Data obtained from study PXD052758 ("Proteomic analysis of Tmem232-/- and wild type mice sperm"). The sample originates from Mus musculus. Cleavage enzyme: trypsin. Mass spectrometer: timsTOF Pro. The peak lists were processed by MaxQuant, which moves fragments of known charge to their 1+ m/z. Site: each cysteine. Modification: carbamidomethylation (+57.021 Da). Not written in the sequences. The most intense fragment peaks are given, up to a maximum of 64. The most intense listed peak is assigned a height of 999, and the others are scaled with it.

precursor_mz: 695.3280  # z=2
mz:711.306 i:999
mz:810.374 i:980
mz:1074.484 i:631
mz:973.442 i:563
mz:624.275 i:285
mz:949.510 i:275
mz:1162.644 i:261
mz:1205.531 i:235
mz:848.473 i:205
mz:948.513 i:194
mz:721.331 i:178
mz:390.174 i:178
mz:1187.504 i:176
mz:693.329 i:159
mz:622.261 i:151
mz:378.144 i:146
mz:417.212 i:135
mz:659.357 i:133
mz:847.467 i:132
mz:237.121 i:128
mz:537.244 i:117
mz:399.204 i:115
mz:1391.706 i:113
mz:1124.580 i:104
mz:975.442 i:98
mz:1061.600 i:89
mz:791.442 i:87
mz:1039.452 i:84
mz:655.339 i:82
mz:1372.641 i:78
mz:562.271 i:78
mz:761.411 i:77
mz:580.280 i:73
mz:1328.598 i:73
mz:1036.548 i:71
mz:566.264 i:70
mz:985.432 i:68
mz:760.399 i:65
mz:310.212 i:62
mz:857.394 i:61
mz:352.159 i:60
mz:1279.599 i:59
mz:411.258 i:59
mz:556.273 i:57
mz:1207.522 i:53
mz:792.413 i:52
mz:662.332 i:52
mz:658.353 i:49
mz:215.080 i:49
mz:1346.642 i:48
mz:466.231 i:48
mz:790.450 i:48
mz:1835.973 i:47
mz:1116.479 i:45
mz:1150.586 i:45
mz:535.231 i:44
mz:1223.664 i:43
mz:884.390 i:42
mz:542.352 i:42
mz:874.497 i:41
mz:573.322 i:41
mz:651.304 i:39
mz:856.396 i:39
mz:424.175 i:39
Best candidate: AIMTYVSSFYHA
How sure: 99%
Elemental formula: C65H92N14O18S
Monoisotopic mass: 1388.6435 Da
Precursor neutral mass: 1388.641 Da
Residues whose order the peaks leave open: A1-I2, Y10-A12
Labelled peaks:
mz:711.306 i:999 annotation:y6+
mz:810.374 i:980 annotation:y7+
mz:1074.484 i:631 annotation:y9+
mz:973.442 i:563 annotation:y8+
mz:624.275 i:285 annotation:y5+
mz:949.510 i:275 annotation:unassigned
mz:1162.644 i:261 annotation:unassigned
mz:1205.531 i:235 annotation:y10+
mz:848.473 i:205 annotation:unassigned
mz:948.513 i:194 annotation:unassigned
mz:721.331 i:178 annotation:unassigned
mz:390.174 i:178 annotation:y3+
mz:1187.504 i:176 annotation:y10-H2O+
mz:693.329 i:159 annotation:unassigned
mz:622.261 i:151 annotation:unassigned
mz:378.144 i:146 annotation:unassigned
mz:417.212 i:135 annotation:b4+
mz:659.357 i:133 annotation:unassigned
mz:847.467 i:132 annotation:unassigned
mz:237.121 i:128 annotation:unassigned
mz:537.244 i:117 annotation:y4+
mz:399.204 i:115 annotation:b4-H2O+
mz:1391.706 i:113 annotation:unassigned
mz:1124.580 i:104 annotation:unassigned
mz:975.442 i:98 annotation:unassigned
mz:1061.600 i:89 annotation:unassigned
mz:791.442 i:87 annotation:unassigned
mz:1039.452 i:84 annotation:unassigned
mz:655.339 i:82 annotation:unassigned
mz:1372.641 i:78 annotation:unassigned
mz:562.271 i:78 annotation:b5-H2O+
mz:761.411 i:77 annotation:unassigned
mz:580.280 i:73 annotation:b5+
mz:1328.598 i:73 annotation:unassigned
mz:1036.548 i:71 annotation:unassigned
mz:566.264 i:70 annotation:unassigned
mz:985.432 i:68 annotation:unassigned
mz:760.399 i:65 annotation:unassigned
mz:310.212 i:62 annotation:unassigned
mz:857.394 i:61 annotation:unassigned
mz:352.159 i:60 annotation:unassigned
mz:1279.599 i:59 annotation:unassigned
mz:411.258 i:59 annotation:unassigned
mz:556.273 i:57 annotation:unassigned
mz:1207.522 i:53 annotation:unassigned
mz:792.413 i:52 annotation:unassigned
mz:662.332 i:52 annotation:unassigned
mz:658.353 i:49 annotation:unassigned
mz:215.080 i:49 annotation:unassigned
mz:1346.642 i:48 annotation:unassigned
mz:466.231 i:48 annotation:unassigned
mz:790.450 i:48 annotation:unassigned
mz:1835.973 i:47 annotation:unassigned
mz:1116.479 i:45 annotation:unassigned
mz:1150.586 i:45 annotation:unassigned
mz:535.231 i:44 annotation:internal SFYH
mz:1223.664 i:43 annotation:unassigned
mz:884.390 i:42 annotation:unassigned
mz:542.352 i:42 annotation:unassigned
mz:874.497 i:41 annotation:unassigned
mz:573.322 i:41 annotation:unassigned
mz:651.304 i:39 annotation:unassigned
mz:856.396 i:39 annotation:unassigned
mz:424.175 i:39 annotation:unassigned